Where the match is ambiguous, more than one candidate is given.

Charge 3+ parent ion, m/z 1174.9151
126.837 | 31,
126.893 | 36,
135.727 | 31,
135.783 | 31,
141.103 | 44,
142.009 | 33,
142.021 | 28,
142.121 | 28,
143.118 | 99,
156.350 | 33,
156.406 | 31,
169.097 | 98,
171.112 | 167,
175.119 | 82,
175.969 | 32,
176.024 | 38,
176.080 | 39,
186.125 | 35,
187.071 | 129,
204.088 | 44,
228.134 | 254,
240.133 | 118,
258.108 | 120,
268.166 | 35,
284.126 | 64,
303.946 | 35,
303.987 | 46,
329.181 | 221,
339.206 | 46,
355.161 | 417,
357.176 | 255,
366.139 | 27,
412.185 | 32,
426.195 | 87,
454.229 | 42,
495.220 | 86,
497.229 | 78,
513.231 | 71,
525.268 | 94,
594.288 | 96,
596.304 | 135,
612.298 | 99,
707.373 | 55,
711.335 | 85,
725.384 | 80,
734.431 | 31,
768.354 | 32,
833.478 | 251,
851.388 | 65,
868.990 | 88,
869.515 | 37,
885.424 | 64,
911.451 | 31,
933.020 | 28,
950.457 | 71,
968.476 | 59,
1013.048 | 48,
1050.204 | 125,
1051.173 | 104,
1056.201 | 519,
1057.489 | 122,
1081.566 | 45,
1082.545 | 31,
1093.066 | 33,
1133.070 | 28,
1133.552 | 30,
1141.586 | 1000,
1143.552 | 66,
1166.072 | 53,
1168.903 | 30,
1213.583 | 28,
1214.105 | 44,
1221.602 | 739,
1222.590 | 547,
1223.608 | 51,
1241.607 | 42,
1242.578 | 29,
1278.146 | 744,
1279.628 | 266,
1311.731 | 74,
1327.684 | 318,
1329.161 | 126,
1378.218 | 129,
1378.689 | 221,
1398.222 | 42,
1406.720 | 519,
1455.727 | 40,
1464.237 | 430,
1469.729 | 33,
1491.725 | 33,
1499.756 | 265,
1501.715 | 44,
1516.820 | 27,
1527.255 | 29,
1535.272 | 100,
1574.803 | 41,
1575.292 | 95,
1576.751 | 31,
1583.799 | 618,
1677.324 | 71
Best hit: VAGEPAADGTVLC(+57.02)PC(+57.02)C(+57.02)QAPTRPQALSTNLQLAR
Conf.: confident, 99%
Modifications: carbamidomethylation on C13, carbamidomethylation on C15 and carbamidomethylation on C16
Elemental formula: C146H244N46O49S3
Neutral mass: 3521.723 Da
Order not shown by the fragments: V1-A2, P19-T20, P22-A32
Fragment assignments: 175.119 -> y1 | 1311.731 -> y12 | 734.431 -> y13^2 | 833.478 -> y15^2 | 868.990 -> y16^2 | 933.020 -> y17^2 | 1013.048 -> y18^2 | 1093.066 -> y19^2 | 1141.586 -> y20^2 | 1221.602 -> y21^2 | 1278.146 -> y22^2 | 1327.684 -> y23^2 | 1378.218 -> y24^2 | 1406.720 -> y25^2 | 1464.237 -> y26^2 | 1499.756 -> y27^2 | 1535.272 -> y28^2 | 1583.799 -> y29^2 | 171.112 -> b2 | 228.134 -> b3 | 357.176 -> b4 | 454.229 -> b5 | 525.268 -> b6 | 596.304 -> b7 | 711.335 -> b8 | 768.354 -> b9 | 968.476 -> b11 | 1081.566 -> b12 | 1241.607 -> b13 | 1133.070 -> y20-NH3^2 | 1398.222 -> y25-NH3^2 | 1455.727 -> y26-NH3^2 | 1574.803 -> y29-H2O^2 | 1575.292 -> y29-NH3^2 | 851.388 -> b10-H2O | 950.457 -> b11-H2O | 143.118 -> a2 | 329.181 -> a4 | 1168.903 -> p-H2O^3 | 141.103 -> internal PA-CO | 169.097 -> internal PA | 187.071 -> internal GE | 258.108 -> internal AGE | 284.126 -> internal GEP | 412.185 -> internal PAADG | 513.231 -> internal PAADGT

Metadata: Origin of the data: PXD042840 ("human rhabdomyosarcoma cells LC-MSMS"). Sample species: Homo sapiens. Experimental condition: run type: blank. Enzymatic digestion was performed using trypsin. MS instrument: Q Exactive HF | fragmentation: HCD.